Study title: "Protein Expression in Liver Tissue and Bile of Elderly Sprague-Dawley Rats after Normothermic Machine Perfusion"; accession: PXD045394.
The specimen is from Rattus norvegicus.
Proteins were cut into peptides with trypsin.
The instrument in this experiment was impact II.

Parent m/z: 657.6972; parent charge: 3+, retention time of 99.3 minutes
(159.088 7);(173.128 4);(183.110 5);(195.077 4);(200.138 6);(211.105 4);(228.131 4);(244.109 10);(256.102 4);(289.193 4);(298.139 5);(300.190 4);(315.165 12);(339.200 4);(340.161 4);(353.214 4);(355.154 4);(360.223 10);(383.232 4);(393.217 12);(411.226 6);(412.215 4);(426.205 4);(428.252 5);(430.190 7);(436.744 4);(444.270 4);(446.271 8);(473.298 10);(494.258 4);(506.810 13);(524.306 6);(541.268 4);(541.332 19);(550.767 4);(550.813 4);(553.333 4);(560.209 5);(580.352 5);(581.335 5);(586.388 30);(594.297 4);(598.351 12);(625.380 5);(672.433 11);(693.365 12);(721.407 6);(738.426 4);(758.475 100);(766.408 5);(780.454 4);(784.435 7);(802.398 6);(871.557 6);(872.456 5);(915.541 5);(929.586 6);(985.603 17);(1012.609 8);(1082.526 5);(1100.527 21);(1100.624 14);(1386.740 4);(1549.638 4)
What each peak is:
  200.138 a2
  211.105 b2-NH3
  228.131 b2
  244.109 GW internal
  298.139 b3-NH3
  300.190 VSL internal
  315.165 b3
  360.223 y4
  411.226 b4-NH3
  428.252 b4
  524.306 b5-NH3
  541.332 b5
  550.813 y12++
  580.352 b6-H2O
  581.335 b6-NH3
  586.388 y6
  598.351 b6
  758.475 y8
  784.435 b7
  871.557 y9
  985.603 y11
  1082.526 b11-H2O
  1100.527 b11
  1100.624 y12
Interpretation: QVSLLGWSDGGITALIAAAK (0.99)
Elemental formula: C89H147N23O27
Intensity explained: 58%
Backbone bonds with an ion: 12 of 19
Protein: Biphenyl hydrolase like (Bphl, F7FBS0)
Neutral mass: 1970.070 Da
Order not fixed by the main ion series: Q1-V2, T13-A14, A17-K20